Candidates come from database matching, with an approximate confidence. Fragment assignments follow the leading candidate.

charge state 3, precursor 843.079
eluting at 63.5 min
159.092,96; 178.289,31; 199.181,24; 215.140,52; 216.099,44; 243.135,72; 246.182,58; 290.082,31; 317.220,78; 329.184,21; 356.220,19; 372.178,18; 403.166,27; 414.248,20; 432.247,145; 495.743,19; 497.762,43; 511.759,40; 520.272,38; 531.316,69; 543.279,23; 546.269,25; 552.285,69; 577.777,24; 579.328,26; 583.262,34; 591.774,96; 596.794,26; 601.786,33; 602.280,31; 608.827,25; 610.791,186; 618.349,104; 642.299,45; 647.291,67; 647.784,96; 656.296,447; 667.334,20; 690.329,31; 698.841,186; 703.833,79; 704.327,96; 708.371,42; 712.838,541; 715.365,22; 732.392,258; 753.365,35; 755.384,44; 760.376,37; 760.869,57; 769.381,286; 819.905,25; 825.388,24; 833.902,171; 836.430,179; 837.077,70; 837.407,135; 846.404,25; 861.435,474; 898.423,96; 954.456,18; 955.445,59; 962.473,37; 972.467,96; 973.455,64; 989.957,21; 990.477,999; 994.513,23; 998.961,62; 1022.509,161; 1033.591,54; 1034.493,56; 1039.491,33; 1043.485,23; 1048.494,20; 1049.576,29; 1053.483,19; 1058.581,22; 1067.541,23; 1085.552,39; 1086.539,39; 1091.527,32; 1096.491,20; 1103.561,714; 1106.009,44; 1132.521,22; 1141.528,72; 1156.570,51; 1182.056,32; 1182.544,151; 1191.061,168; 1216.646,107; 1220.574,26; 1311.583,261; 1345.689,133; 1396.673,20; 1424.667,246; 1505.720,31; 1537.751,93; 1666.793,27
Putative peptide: unidentified
Measured neutral mass: 2526.215 Da

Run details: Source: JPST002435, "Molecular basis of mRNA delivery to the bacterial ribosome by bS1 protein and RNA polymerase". Sample origin: Escherichia coli. The sample: fraction: peptide SEC fraction 7. Protease: trypsin. Recorded with HCD fragmentation (instrument: Orbitrap Fusion Lumos).